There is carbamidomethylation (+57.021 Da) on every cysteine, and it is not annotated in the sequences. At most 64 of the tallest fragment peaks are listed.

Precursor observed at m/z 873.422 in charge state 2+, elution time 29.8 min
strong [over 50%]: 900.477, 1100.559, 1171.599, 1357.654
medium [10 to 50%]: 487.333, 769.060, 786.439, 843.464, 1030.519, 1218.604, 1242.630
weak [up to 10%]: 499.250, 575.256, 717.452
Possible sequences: {"AM(ox)AVDAAAEGGPSDLNLK": "90%"}
Elemental formula: C72H120N20O28S | Theoretical neutral mass: 1744.8302 Da | Explained intensity: 80% | Bonds covered: 8 of 17 | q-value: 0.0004 | Residues whose order the peaks leave open: A1-V4, A8-E9, P12-D14, L15-K18
Marked peaks: 487.333 y4 | 575.256 b6 | 786.439 y7 | 843.464 y8 | 900.477 y9 | 1100.559 y11 | 1171.599 y12 | 1242.630 y13 | 1357.654 y14

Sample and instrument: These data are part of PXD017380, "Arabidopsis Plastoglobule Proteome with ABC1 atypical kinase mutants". Species of origin: Arabidopsis thaliana. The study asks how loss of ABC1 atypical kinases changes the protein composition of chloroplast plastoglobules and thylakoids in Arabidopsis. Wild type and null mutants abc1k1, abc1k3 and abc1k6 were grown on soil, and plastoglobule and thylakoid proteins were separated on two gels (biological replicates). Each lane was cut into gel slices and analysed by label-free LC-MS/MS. Sample conditions: strain: Col-0; time: 2.5 weeks growth; medium: soil, 16 hour photoperiod. Digestion protease: trypsin. The peptides were measured on Q Exactive.